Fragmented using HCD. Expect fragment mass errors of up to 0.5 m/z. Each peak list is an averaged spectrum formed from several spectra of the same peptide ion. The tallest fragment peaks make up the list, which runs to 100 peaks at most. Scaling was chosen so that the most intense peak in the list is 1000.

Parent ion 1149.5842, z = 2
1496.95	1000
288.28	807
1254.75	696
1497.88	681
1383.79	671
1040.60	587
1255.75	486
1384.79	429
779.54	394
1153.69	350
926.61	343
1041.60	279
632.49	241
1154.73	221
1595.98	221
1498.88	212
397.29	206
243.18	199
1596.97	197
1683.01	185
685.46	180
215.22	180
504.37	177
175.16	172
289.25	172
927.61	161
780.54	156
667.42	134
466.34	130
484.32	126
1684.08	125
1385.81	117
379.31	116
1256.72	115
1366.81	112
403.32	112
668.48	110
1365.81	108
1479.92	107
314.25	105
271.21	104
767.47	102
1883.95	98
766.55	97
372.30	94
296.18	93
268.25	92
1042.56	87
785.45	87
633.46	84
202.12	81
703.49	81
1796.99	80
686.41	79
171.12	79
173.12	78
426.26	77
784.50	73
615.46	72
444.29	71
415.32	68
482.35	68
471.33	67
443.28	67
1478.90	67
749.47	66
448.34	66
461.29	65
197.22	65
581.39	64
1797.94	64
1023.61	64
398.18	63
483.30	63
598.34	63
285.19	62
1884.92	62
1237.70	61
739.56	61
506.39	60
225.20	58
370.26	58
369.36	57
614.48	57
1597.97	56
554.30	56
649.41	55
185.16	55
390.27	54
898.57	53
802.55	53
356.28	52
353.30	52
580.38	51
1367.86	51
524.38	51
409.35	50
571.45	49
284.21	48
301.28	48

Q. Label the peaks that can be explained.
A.
175.16  y1+
288.28  y2+
403.32  y3+
504.37  y4+
632.49  y5+
779.54  y6+
926.61  y7+
1040.60  y8+
1153.69  y9+
1254.75  y10+
1383.79  y11+
1496.95  y12+
1595.98  y13+
1683.01  y14+
1796.99  y15+
1883.95  y16+
243.18  b2+
314.25  b3+
415.32  b4+
703.49  b7+
802.55  b8+
271.21  y2-NH3+
614.48  y5-H2O+
615.46  y5-NH3+
1023.61  y8-NH3+
1237.70  y10-NH3+
1365.81  y11-H2O+
1366.81  y11-NH3+
1478.90  y12-H2O+
1479.92  y12-NH3+
225.20  b2-H2O+
296.18  b3-H2O+
397.29  b4-H2O+
484.32  b5-H2O+
598.34  b6-H2O+
685.46  b7-H2O+
784.50  b8-H2O+
785.45  b8-NH3+
898.57  b9-NH3+
215.22  a2+
398.18  b4-H2O+ isotope
633.46  y5+ isotope
780.54  y6+ isotope
927.61  y7+ isotope
1041.60  y8+ isotope
1154.73  y9+ isotope
1255.75  y10+ isotope
1367.86  y11-NH3+ isotope
1384.79  y11+ isotope
1497.88  y12+ isotope
1596.97  y13+ isotope
1684.08  y14+ isotope
1797.94  y15+ isotope
1884.92  y16+ isotope

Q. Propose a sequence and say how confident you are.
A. {"ELATSNSVLETLNFFQTDLR": 0.99}

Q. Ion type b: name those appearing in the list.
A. b2, b3, b4, b7 and b8.

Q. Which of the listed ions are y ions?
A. y1, y2, y3, y4, y5, y6, y7, y8, y9, y10, y11, y12, y13, y14, y15 and y16.

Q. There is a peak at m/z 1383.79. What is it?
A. m/z 1383.79 is due to y11+, that is, the last 11 residues (ETLNFFQTDLR), charge 1+.

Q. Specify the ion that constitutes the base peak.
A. Ion: y12+. m/z: 1496.95. Corresponds to the last 12 residues (LETLNFFQTDLR), charge 1+.